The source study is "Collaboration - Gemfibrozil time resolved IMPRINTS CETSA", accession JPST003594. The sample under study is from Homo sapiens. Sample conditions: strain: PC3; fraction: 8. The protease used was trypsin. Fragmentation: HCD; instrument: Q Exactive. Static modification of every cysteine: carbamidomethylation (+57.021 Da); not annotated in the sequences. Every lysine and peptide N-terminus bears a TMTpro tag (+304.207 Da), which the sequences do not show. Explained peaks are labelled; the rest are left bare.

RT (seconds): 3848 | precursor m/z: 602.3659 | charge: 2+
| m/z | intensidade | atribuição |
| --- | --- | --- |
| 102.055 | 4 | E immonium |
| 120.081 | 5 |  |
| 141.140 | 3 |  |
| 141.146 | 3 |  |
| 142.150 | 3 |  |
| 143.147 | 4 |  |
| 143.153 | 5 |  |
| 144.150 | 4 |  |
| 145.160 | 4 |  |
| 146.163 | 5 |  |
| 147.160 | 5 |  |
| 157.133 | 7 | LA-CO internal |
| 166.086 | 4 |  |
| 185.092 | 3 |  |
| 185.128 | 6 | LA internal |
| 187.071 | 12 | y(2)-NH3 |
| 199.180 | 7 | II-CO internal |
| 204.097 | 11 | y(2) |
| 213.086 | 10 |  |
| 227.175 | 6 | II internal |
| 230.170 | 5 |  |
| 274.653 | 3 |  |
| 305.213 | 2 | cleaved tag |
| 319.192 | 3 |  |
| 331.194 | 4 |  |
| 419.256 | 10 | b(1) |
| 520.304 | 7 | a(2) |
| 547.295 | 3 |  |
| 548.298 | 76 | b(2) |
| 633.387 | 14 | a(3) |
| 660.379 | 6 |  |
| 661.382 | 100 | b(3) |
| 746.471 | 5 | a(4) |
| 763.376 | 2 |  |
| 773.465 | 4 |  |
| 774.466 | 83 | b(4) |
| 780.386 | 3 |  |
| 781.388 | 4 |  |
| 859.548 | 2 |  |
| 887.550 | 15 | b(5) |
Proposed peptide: NEIIILAN (0.99)
Elemental formula: C48[13C]7H95N11[15N]2O16
Calculated monoisotopic mass: 1202.7195 Da
Backbone bonds with an ion: 6 of 7
From protein: Twinfilin-1 (TWF1, Q12792)
Protein positions: 209-216
Precursor neutral mass: 1202.717 Da
Termini: one end was not made by the enzyme